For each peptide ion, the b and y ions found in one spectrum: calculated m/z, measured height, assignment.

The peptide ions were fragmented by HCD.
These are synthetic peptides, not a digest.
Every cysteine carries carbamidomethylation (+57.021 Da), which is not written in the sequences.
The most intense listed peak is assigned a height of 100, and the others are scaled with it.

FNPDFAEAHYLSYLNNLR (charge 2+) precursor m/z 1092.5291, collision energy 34
175.119 100 y1
262.119 51 b2
288.203 16 y2
402.246 12 y3
516.289 24 y4
621.267 18 b5
792.436 15 y6
879.468 41 y7
992.552 57 y8
1155.616 56 y9
1292.675 28 y10
1363.712 18 y11
1492.754 15 y12

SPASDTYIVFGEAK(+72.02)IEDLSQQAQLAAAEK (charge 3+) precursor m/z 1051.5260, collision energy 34
147.113 49 y1
185.092 16 b2
256.129 19 b3
276.155 41 y2
347.193 64 y3
418.230 99 y4
458.188 30 b5
489.267 82 y5
559.236 22 b6
602.351 45 y6
722.299 40 b7
730.409 37 y7
751.378 8 y14^2
801.446 76 y8
835.383 60 b8
929.505 48 y9
934.452 68 b9
1057.564 29 y10
1081.520 26 b10
1138.542 12 b11
1144.596 100 y11
1257.680 22 y12
1267.584 16 b12
1338.621 32 b13
1372.707 43 y13
1501.749 49 y14
1503.733 13 b28^2
1538.737 13 b14
1614.833 16 y15

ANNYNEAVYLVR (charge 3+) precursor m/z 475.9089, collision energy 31
175.119 100 y1
186.087 10 b2
274.187 19 y2
275.671 6 y4^2
360.724 1 y6^2
387.271 30 y3
463.194 5 b4
550.335 79 y4
563.798 5 y9^2
649.403 41 y5
706.279 8 b6
720.440 6 y6
777.316 6 b7
876.385 1 b8
1126.589 1 y9

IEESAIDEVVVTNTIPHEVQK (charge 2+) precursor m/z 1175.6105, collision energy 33
147.113 2 y1
243.134 13 b2
275.171 2 y2
372.177 8 b3
374.240 7 y3
459.209 2 b4
503.282 10 y4
530.246 16 b5
640.341 4 y5
643.330 3 b6
737.394 100 y6
758.357 5 b7
850.478 5 y7
887.399 6 b8
951.526 4 y8
986.468 8 b9
1065.569 7 y9
1166.616 18 y10
1265.685 21 y11
1364.753 22 y12
1463.822 7 y13
1592.864 4 y14
1707.891 13 y15

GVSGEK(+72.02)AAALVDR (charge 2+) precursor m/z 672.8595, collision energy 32
157.097 51 b2
175.119 99 y1
244.129 17 b3
290.146 30 y2
301.151 3 b4
389.214 13 y3
422.214 4 b9^2
430.193 11 b5
458.267 16 y8^2
502.298 22 y4
573.336 32 y5
585.804 2 b12^2
594.815 7 y11^2
630.309 13 b6
644.373 74 y6
715.410 100 y7
772.384 2 b8
915.526 49 y8
956.505 2 b10
1044.568 18 y9
1101.590 26 y10
1188.622 22 y11

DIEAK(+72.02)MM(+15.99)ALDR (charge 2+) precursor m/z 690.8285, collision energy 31
175.119 88 y1
229.118 98 b2
290.146 26 y2
358.161 39 b3
403.230 22 y3
429.198 26 b4
474.267 36 y4
476.733 22 y7^2
512.252 6 y8^2
546.259 5 b9^2
621.302 35 y5
629.314 10 b5
752.343 100 y6
760.355 2 b6
952.459 36 y7
1023.496 36 y8
1091.511 2 b9
1152.539 19 y9

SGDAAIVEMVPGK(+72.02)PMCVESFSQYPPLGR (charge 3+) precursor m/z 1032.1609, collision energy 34
175.119 40 y1
232.140 5 y2
260.088 15 b3
331.125 14 b4
402.162 21 b5
442.277 9 y4
539.330 30 y5
702.393 65 y6
1061.508 100 y18^2
1064.552 9 y9
1197.045 7 b22^2

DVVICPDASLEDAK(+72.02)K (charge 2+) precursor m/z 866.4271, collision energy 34
147.113 5 y1
215.103 100 b2
314.171 98 b3
347.229 12 y2
418.266 13 y3
427.255 13 b4
533.293 22 y4
573.288 7 y10^2
662.336 14 y5
775.420 10 y6
862.452 16 y7
933.489 17 y8
1048.516 12 y9
1145.568 97 y10

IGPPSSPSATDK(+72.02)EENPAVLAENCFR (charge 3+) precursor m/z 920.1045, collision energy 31
171.113 6 b2
175.119 100 y1
268.166 59 b3
322.187 10 y2
365.218 8 b4
452.250 21 b5
482.218 1 y3
539.282 34 b6
670.322 11 b13^2
723.367 7 b8
725.304 5 y5
794.404 13 b9
796.341 5 y6
840.392 17 b16^2
875.910 7 b17^2
895.452 17 b10
981.986 4 b19^2
982.955 4 y16^2
1008.493 5 y8
1010.479 20 b11
1017.505 1 b20^2
1018.473 4 y17^2
1061.989 3 y18^2
1176.583 7 y10
1210.595 2 b12
1246.074 3 y22^2
1290.626 3 y11
1294.600 7 y23^2
1339.638 3 b13
1468.680 7 b14
1582.723 4 b15

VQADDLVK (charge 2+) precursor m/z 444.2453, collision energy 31
147.113 52 y1
228.134 50 b2
246.181 16 y2
295.163 3 y5^2
299.171 4 b3
330.682 4 y6^2
359.265 11 y3
394.711 4 y7^2
414.198 1 b4
474.292 17 y4
529.225 1 b5
589.319 15 y5
642.309 5 b6
660.356 100 y6
788.415 29 y7

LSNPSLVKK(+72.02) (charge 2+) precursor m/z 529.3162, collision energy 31
201.123 30 b2
219.134 54 y1
315.166 12 b3
323.710 1 y5^2
347.229 36 y2
372.237 48 y6^2
420.253 11 b8^2
429.258 7 y7^2
446.297 32 y3
472.774 1 y8^2
499.251 34 b5
559.381 11 y4
646.413 21 y5
711.404 3 b7
743.466 100 y6
839.499 1 b8
857.509 33 y7
944.541 20 y8

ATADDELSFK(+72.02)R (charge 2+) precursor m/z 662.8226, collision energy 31
173.092 67 b2
175.119 28 y1
244.129 3 b3
359.156 8 b4
361.713 1 y5^2
375.235 16 y2
426.235 1 y6^2
474.183 6 b5
483.748 1 y7^2
522.303 28 y3
541.262 1 y8^2
603.226 3 b6
609.336 100 y4
627.304 2 y10^2
716.310 1 b7
722.420 69 y5
851.462 38 y6
966.489 48 y7
1081.516 59 y8
1152.553 64 y9
1253.601 3 y10

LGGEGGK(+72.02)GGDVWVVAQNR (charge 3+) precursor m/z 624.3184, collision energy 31
171.113 4 b2
175.119 41 y1
228.134 8 b3
244.632 3 y4^2
289.162 6 y2
294.167 8 y5^2
336.172 11 b7^2
357.177 13 b4
364.682 3 b8^2
393.193 1 b9^2
417.220 19 y3
450.707 1 b10^2
488.258 64 y4
587.326 100 y5
593.280 4 b12^2
642.815 1 b13^2
686.394 45 y6
692.349 2 b14^2
727.867 3 b15^2
757.889 1 y14^2
785.379 2 b9
872.474 23 y7
900.406 29 b10
971.542 1 y8
999.474 17 b11
1185.553 10 b12
1284.622 3 b13